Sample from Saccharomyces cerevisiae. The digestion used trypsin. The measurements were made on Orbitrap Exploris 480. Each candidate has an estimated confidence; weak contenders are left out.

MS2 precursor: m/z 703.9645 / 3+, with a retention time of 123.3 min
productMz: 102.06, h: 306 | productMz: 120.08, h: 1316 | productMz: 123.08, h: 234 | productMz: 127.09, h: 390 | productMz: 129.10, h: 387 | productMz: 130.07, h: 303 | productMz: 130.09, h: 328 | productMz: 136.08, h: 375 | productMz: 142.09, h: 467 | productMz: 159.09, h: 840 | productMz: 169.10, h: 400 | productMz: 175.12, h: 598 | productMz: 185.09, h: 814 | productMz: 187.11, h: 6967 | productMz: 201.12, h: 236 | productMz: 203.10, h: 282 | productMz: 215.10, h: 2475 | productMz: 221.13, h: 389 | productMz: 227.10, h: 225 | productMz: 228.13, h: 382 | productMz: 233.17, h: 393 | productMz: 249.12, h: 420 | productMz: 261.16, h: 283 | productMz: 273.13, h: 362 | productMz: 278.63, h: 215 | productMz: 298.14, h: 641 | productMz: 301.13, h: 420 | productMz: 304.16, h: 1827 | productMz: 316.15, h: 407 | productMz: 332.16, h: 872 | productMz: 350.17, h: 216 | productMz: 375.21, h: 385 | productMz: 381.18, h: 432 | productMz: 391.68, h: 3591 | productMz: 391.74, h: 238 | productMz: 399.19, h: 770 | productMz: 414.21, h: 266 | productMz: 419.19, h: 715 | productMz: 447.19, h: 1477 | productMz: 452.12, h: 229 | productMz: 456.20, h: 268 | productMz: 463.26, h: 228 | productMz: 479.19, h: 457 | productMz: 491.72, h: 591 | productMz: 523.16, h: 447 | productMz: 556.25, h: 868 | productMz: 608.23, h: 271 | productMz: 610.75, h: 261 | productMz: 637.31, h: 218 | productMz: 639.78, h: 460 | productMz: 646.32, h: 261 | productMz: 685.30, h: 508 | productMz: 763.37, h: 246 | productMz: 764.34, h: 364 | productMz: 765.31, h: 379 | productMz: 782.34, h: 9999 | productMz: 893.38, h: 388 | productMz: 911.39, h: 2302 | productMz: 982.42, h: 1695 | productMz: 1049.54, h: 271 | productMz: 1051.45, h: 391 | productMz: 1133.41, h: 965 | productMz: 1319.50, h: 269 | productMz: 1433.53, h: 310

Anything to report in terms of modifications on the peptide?
Yes, it is modified: trioxidation on C9.

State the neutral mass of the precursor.
Result 2108.872 Da; calc: (m/z − 1.00728) × 3.

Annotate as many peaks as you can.
m/z 175.12: y1 +R
m/z 304.16: y2 +E
m/z 419.19: y3 +D
m/z 556.25: y4 +H
m/z 278.63: y4++
m/z 685.30: y5 +E
m/z 782.34: y6 +P
m/z 391.68: y6++
m/z 911.39: y7 +E
m/z 456.20: y7++
m/z 982.42: y8 +A
m/z 491.72: y8++
m/z 1133.41: y9 +C[+47.9847]
m/z 1319.50: y10 +W
m/z 1433.53: y11 +N
m/z 215.10: b2 +DV
m/z 316.15: b3 +T
m/z 764.34: y6-H2O
m/z 765.31: y6-NH3
m/z 893.38: y7-H2O
m/z 447.19: y7-H2O++
m/z 298.14: b3-H2O
m/z 399.19: b4-H2O
m/z 187.11: a2
m/z 185.09: int(TT-H2O)
m/z 201.12: int(VT)
m/z 203.10: int(TT)
m/z 221.13: int(TF-CO)
m/z 227.10: int(EP)
m/z 228.13: int(LN)
m/z 233.17: int(FL-CO)
m/z 249.12: int(TF)
m/z 261.16: int(FL)
m/z 273.13: int(NW-CO)
m/z 301.13: int(NW)
m/z 332.16: int(TTF-H2O)
m/z 350.17: int(TTF)
m/z 414.21: int(LNW)
m/z 452.12: int(NWC[+47.9847])
m/z 463.26: int(TTFL)
m/z 479.19: int(PEHD)
m/z 523.16: int(NWC[+47.9847]A)
m/z 608.23: int(PEHDE)
m/z 102.06: E immonium
m/z 120.08: F immonium
m/z 159.09: W immonium

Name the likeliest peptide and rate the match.
1. DVTTFLNWC[+47.9847]AEPEHDER (fairly confident)